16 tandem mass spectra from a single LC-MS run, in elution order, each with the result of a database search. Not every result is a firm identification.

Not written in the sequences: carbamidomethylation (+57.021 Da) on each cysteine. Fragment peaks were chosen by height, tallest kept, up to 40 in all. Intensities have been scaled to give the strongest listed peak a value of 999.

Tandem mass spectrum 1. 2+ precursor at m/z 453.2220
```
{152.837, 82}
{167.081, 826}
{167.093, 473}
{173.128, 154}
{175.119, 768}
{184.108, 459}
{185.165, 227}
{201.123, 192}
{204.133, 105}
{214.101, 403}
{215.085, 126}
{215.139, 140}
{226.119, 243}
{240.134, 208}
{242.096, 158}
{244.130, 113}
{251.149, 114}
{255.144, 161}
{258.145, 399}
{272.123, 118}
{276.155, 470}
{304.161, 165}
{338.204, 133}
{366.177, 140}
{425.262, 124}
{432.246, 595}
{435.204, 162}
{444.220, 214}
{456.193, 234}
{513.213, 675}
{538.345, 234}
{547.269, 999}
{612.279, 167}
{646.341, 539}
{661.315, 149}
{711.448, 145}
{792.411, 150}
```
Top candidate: QMVDGVEK
Confidence in the match: 90%
Other contenders: none
Mods: none
Precursor mass error: -3.3 ppm
Cleavages seen: 4 of 7
From protein: Protein translocase subunit SecD (secD, Q9HXI1)
Taxon: Pseudomonas aeruginosa
Order not shown by the fragments: Q1-M2, G5-V6, E7-K8
Matched peaks:
```
{152.837, 82} unassigned
{167.081, 826} unassigned
{167.093, 473} unassigned
{173.128, 154} unassigned
{175.119, 768} unassigned
{184.108, 459} unassigned
{185.165, 227} unassigned
{201.123, 192} unassigned
{204.133, 105} unassigned
{214.101, 403} unassigned
{215.085, 126} unassigned
{215.139, 140} unassigned
{226.119, 243} unassigned
{240.134, 208} unassigned
{242.096, 158} b2-H2O
{244.130, 113} unassigned
{251.149, 114} unassigned
{255.144, 161} unassigned
{258.145, 399} y2-H2O
{272.123, 118} int. VDG
{276.155, 470} y2
{304.161, 165} unassigned
{338.204, 133} unassigned
{366.177, 140} unassigned
{425.262, 124} unassigned
{432.246, 595} y4
{435.204, 162} unassigned
{444.220, 214} prec-H2O 2+
{456.193, 234} b4-H2O
{513.213, 675} b5-H2O
{538.345, 234} unassigned
{547.269, 999} y5
{612.279, 167} b6-H2O
{646.341, 539} y6
{661.315, 149} unassigned
{711.448, 145} unassigned
{792.411, 150} unassigned
```

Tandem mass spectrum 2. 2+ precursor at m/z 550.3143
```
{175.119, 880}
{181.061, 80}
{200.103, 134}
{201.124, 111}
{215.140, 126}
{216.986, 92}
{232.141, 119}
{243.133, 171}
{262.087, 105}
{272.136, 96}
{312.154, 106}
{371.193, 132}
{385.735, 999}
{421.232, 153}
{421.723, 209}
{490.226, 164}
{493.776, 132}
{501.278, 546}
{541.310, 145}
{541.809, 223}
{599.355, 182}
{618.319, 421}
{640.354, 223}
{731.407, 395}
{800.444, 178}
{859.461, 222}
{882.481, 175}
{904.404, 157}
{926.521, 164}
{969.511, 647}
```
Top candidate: ISEIRPTQR
Confidence in the match: 85%
Other contenders: something else - 15%
Mods: none
Precursor mass error: -0.5 ppm
Cleavages seen: 5 of 8
From protein: Ribonuclease R (rnr, Q9HUM7)
Taxon: Pseudomonas aeruginosa
Order not shown by the fragments: I4-R5, P6-Q8
Matched peaks:
```
{175.119, 880} y1
{181.061, 80} unassigned
{200.103, 134} unassigned
{201.124, 111} b2
{215.140, 126} int. EI-CO
{216.986, 92} unassigned
{232.141, 119} unassigned
{243.133, 171} int. EI
{262.087, 105} unassigned
{272.136, 96} unassigned
{312.154, 106} b3-H2O
{371.193, 132} unassigned
{385.735, 999} y6 2+
{421.232, 153} unassigned
{421.723, 209} unassigned
{490.226, 164} unassigned
{493.776, 132} y8 2+
{501.278, 546} y4
{541.310, 145} prec-H2O 2+
{541.809, 223} prec-NH3 2+
{599.355, 182} b5
{618.319, 421} unassigned
{640.354, 223} y5-NH3
{731.407, 395} unassigned
{800.444, 178} unassigned
{859.461, 222} unassigned
{882.481, 175} y7-NH3
{904.404, 157} unassigned
{926.521, 164} unassigned
{969.511, 647} y8-NH3
```

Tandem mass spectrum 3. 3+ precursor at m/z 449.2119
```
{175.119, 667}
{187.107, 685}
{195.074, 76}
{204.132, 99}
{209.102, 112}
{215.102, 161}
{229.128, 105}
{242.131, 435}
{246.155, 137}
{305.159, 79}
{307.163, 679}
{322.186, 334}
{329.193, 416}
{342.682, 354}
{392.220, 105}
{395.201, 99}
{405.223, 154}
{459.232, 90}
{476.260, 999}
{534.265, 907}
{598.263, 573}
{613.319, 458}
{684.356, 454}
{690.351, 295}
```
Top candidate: unknown

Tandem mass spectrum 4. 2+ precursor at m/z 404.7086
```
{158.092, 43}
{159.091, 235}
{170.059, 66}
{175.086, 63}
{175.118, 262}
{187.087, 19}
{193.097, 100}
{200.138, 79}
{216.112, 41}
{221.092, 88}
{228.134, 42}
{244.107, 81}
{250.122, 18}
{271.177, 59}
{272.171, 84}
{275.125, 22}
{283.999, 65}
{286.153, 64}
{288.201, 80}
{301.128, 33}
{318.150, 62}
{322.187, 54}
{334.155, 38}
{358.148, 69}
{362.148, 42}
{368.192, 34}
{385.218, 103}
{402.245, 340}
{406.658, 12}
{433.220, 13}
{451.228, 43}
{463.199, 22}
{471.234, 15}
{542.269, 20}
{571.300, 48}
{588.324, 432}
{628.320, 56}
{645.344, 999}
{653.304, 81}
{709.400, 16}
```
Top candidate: unknown

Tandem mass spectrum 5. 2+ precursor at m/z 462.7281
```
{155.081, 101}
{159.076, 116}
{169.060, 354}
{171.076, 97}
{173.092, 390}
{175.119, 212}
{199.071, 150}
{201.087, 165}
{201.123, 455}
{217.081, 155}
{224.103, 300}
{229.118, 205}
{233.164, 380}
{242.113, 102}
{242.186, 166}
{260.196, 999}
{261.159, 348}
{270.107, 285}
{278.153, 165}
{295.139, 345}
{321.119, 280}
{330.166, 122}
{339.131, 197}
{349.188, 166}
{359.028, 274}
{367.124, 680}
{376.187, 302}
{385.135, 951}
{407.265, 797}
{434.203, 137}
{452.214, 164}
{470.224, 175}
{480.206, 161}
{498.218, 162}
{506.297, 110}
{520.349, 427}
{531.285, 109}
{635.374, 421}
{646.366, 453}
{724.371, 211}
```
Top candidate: AEFDIAMK
Confidence in the match: 30%
Other contenders: something else - 70%
Matched peaks:
```
{155.081, 101} unassigned
{159.076, 116} unassigned
{169.060, 354} unassigned
{171.076, 97} unassigned
{173.092, 390} a2
{175.119, 212} unassigned
{199.071, 150} unassigned
{201.087, 165} b2
{201.123, 455} unassigned
{217.081, 155} unassigned
{224.103, 300} unassigned
{229.118, 205} unassigned
{233.164, 380} unassigned
{242.113, 102} unassigned
{242.186, 166} unassigned
{260.196, 999} unassigned
{261.159, 348} unassigned
{270.107, 285} unassigned
{278.153, 165} y2
{295.139, 345} unassigned
{321.119, 280} unassigned
{330.166, 122} unassigned
{339.131, 197} unassigned
{349.188, 166} y3
{359.028, 274} unassigned
{367.124, 680} unassigned
{376.187, 302} unassigned
{385.135, 951} unassigned
{407.265, 797} unassigned
{434.203, 137} unassigned
{452.214, 164} unassigned
{470.224, 175} unassigned
{480.206, 161} unassigned
{498.218, 162} unassigned
{506.297, 110} unassigned
{520.349, 427} unassigned
{531.285, 109} unassigned
{635.374, 421} unassigned
{646.366, 453} unassigned
{724.371, 211} y6
```

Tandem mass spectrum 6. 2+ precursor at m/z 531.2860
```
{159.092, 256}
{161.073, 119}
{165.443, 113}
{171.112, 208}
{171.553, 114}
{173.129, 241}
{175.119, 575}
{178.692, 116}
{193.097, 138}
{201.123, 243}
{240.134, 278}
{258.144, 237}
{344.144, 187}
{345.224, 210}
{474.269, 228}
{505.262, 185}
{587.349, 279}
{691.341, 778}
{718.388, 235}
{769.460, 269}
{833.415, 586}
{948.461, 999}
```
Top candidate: LGSLWSDGVK
Confidence in the match: 90%
Other contenders: none
Mods: none
Precursor mass error: +2.0 ppm
Cleavages seen: 5 of 9
From protein: Bifunctional alpha/beta hydrolase/class I SAM-dependent methyltransferase (PA2540, Q9I0U4)
Taxon: Pseudomonas aeruginosa
Order not shown by the fragments: S6-K10
Matched peaks:
```
{159.092, 256} immonium W
{161.073, 119} unassigned
{165.443, 113} unassigned
{171.112, 208} b2
{171.553, 114} unassigned
{173.129, 241} int. SL-CO
{175.119, 575} unassigned
{178.692, 116} unassigned
{193.097, 138} unassigned
{201.123, 243} int. SL
{240.134, 278} b3-H2O
{258.144, 237} b3
{344.144, 187} unassigned
{345.224, 210} unassigned
{474.269, 228} unassigned
{505.262, 185} y5
{587.349, 279} unassigned
{691.341, 778} y6
{718.388, 235} unassigned
{769.460, 269} unassigned
{833.415, 586} unassigned
{948.461, 999} y9
```
Probably mixed in: IDDMIEGLR/2 at m/z 531.27, with 175.12 y1; 344.14 b3; 345.22 y3; 474.27 y4; 587.35 y5; 718.39 y6; 833.42 y7

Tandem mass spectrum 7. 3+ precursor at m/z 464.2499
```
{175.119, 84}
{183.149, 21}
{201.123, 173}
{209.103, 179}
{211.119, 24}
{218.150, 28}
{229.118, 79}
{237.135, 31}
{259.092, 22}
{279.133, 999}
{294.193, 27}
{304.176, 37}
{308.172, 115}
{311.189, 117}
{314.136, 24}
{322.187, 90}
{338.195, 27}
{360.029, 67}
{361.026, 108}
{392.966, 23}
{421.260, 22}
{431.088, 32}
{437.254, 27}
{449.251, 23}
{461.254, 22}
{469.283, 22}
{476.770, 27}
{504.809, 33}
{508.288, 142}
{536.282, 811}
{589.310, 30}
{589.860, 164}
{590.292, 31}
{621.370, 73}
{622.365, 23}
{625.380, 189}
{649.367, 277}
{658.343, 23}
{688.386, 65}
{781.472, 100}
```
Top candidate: unidentified

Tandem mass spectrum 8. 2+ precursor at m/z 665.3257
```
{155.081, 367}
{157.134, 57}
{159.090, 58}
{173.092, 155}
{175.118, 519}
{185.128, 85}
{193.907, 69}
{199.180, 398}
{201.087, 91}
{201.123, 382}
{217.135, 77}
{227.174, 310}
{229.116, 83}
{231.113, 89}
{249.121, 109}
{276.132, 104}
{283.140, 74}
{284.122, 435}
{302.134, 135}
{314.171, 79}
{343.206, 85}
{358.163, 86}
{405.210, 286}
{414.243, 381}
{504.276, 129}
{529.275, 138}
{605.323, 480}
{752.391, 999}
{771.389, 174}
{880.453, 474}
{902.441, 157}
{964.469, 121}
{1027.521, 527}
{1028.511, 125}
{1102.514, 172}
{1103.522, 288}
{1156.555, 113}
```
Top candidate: unassigned
Part of the spectrum fits: ATEFQFTVTER/2 at m/z 664.83, with 173.09 b2; 175.12 y1; 302.13 b3; 405.21 y3; 504.28 y4; 605.32 y5; 752.39 y6; 880.45 y7; 1027.52 y8

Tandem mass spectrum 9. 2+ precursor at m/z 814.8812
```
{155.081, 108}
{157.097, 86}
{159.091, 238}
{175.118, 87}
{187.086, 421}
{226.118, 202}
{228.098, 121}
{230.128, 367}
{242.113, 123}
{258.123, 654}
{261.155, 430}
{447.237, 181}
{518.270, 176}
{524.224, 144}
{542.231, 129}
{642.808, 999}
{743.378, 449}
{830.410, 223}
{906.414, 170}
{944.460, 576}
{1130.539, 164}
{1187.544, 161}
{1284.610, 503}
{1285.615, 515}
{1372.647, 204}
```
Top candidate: no reliable match

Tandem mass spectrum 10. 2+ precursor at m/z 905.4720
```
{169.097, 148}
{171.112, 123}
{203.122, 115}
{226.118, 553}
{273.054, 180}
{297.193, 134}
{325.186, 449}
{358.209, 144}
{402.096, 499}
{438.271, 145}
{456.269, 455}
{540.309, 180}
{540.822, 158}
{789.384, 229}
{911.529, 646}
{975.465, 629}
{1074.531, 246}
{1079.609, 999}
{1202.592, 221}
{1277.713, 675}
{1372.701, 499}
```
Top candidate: no peptide assigned

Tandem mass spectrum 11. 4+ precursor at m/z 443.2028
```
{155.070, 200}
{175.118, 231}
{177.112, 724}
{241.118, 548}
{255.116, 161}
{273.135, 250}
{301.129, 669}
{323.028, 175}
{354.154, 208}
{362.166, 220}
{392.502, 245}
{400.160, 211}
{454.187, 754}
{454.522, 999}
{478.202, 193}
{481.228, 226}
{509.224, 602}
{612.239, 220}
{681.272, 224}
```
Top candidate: no confident match

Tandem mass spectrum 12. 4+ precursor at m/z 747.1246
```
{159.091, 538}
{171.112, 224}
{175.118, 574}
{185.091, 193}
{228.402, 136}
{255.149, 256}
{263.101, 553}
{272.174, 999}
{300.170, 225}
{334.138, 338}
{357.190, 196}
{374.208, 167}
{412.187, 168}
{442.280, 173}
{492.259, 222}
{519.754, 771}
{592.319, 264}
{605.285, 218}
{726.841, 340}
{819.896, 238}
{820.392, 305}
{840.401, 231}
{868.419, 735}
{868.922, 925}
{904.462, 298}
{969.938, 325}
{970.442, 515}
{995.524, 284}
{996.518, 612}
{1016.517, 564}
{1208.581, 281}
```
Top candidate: unassigned

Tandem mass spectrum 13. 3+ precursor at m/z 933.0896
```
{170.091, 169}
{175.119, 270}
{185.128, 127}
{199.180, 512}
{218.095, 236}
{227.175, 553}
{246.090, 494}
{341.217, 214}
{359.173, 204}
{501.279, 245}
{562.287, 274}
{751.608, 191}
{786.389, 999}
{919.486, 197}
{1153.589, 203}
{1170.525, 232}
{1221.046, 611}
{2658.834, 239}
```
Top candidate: unidentified

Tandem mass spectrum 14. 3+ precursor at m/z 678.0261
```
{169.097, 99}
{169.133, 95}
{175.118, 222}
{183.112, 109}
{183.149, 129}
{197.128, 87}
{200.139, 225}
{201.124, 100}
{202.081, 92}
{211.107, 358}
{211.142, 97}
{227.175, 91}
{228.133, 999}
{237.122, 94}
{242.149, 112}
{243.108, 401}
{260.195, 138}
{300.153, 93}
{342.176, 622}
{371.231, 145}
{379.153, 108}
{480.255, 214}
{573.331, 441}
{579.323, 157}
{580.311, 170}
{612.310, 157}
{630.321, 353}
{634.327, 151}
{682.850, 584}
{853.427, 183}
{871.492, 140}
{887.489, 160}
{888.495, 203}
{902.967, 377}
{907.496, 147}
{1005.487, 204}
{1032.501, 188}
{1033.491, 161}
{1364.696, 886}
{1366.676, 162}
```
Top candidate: none found

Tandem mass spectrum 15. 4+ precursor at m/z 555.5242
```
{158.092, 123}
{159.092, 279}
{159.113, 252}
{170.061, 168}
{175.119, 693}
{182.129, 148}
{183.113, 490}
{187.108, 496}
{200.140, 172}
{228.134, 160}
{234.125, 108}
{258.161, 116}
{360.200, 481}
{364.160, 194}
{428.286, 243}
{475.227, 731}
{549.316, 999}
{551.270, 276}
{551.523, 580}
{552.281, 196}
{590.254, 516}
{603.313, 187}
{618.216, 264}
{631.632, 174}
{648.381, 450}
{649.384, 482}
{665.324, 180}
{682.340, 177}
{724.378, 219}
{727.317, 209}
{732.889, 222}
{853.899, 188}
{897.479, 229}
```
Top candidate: not identified

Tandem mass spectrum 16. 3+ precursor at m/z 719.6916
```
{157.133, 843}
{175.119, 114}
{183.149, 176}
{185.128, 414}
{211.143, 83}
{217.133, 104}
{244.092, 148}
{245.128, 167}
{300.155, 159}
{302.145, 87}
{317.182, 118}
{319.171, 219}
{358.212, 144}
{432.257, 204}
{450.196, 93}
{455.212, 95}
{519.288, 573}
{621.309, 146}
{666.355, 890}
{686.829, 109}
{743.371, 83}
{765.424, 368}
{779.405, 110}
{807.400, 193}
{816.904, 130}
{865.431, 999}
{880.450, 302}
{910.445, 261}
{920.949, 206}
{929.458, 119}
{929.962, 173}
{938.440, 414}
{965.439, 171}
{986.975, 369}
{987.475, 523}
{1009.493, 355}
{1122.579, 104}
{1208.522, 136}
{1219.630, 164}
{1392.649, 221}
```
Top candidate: unknown

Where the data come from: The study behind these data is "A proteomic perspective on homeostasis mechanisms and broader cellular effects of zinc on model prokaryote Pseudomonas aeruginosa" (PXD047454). Species of origin: Pseudomonas aeruginosa PAO1. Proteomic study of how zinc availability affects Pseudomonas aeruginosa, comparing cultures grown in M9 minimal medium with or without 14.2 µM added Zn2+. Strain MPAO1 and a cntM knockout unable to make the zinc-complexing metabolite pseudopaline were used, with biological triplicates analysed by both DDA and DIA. Experimental condition: material: cells; medium: M9 minimal medium; time: 16 h (mid-log phase). The digest was prepared with trypsin. The data come from Q Exactive.